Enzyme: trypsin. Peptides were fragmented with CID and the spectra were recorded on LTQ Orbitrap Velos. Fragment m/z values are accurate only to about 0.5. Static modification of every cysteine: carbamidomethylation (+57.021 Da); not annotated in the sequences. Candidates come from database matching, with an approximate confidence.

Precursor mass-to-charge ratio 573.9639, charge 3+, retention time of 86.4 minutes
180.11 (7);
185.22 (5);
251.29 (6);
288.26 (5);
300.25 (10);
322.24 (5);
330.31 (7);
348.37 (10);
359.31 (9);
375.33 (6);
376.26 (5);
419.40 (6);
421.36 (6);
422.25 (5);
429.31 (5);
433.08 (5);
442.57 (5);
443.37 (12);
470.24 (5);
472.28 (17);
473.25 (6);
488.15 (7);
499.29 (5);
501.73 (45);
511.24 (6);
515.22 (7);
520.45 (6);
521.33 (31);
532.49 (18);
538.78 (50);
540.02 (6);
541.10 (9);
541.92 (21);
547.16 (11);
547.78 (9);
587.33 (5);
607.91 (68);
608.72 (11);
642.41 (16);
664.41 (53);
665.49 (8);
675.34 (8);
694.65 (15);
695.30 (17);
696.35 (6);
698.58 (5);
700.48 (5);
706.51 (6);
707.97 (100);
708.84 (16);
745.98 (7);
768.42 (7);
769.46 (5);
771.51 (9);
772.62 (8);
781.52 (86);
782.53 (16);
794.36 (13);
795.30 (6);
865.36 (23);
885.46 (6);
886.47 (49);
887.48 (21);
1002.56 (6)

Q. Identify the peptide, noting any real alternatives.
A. GTFSLVIHAVHEEDR(+10.01) (very strong, 99%)

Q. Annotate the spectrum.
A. y12++ = 707.97, y13++ = 781.52, y10++ = 607.91, y11++ = 664.41, y8++ = 501.73, y13+++ = 521.33, y7 = 865.36, y12+++ = 472.28, y5 = 695.30, y6 = 794.36, y11+++ = 443.37, y2 = 300.25, y5++ = 348.37, y4-NH3 = 541.10, b5-H2O = 488.15, b14++ = 768.42, y8 = 1002.56, y6 13C = 795.30, y5 13C = 696.35, y1 = 185.22, b6-H2O = 587.33, y3 = 429.31

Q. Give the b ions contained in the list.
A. b14.

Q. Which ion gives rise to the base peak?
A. Peak m/z 707.97 -> y12++: the last 12 residues (SLVIHAVHEEDR), charge 2+.

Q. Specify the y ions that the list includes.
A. y1, y2, y3, y5, y6, y7, y8, y10, y11, y12 and y13.

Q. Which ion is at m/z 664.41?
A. m/z 664.41 is assigned as y11++, that is, the last 11 residues (LVIHAVHEEDR), charge 2+.